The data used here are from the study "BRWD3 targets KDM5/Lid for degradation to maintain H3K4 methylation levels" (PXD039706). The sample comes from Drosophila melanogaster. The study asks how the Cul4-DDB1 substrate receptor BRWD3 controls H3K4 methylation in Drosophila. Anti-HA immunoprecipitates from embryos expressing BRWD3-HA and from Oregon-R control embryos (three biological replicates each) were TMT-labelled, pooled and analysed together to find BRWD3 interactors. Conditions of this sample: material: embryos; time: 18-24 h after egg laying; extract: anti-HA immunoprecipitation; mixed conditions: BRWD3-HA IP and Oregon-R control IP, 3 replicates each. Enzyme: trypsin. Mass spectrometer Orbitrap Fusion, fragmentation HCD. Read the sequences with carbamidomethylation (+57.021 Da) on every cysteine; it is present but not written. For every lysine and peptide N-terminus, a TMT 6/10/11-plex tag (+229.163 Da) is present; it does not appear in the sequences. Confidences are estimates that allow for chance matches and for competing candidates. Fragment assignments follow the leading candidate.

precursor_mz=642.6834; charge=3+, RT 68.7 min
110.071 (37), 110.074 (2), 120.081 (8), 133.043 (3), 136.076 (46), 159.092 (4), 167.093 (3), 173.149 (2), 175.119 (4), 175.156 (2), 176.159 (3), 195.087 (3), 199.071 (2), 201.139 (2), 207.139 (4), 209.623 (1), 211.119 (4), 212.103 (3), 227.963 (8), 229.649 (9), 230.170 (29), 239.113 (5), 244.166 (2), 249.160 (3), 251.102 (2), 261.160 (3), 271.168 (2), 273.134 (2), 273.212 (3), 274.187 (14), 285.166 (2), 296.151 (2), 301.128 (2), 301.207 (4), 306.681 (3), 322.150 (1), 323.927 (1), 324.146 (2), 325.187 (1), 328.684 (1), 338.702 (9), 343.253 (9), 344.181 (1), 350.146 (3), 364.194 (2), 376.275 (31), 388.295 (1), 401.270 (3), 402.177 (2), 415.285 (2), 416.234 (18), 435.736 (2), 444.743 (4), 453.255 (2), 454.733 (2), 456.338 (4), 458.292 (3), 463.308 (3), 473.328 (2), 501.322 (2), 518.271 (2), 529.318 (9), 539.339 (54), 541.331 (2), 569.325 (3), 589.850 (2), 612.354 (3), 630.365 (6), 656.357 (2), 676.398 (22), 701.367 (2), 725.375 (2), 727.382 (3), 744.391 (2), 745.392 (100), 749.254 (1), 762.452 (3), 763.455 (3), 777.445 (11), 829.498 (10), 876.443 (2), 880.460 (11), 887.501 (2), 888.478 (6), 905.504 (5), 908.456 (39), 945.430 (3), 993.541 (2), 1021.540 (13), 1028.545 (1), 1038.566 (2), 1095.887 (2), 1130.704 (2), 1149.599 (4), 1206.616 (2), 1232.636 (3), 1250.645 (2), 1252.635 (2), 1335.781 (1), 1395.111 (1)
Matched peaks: 376.28 y1 +K, 539.34 y2 +Y, 676.40 y3 +H, 338.70 y3 2+, 777.45 y4 +T, 905.50 y5 +Q, 453.26 y5 2+, 301.21 b1 +A, 416.23 b2 +D, 529.32 b3 +L, 630.37 b4 +T, 745.39 b5 +D, 908.46 b6 +Y, 1021.54 b7 +I, 1149.60 b8 +Q, 1250.65 b9 +T, 887.50 y5-H2O, 888.48 y5-NH3, 444.74 y5-NH3 2+, 612.35 b4-H2O, 727.38 b5-H2O, 1232.64 b9-H2O, 273.21 a1, 501.32 a3, 880.46 a6, 993.54 a7, 211.12 internal TH-CO, 239.11 internal TH, 273.13 internal HY-CO, 301.13 internal HY, 402.18 internal THY, 110.07 imm H, 136.08 imm Y, 230.17 tag ion
Candidates:
1. ADLTDYIQTHYK (confident)
Modifications: only the fixed ones
Calculated mass: 1925.0300 Da
Mass error: -0.9 ppm
Intensity explained: 72%
Backbone bonds with an ion: 11 of 11
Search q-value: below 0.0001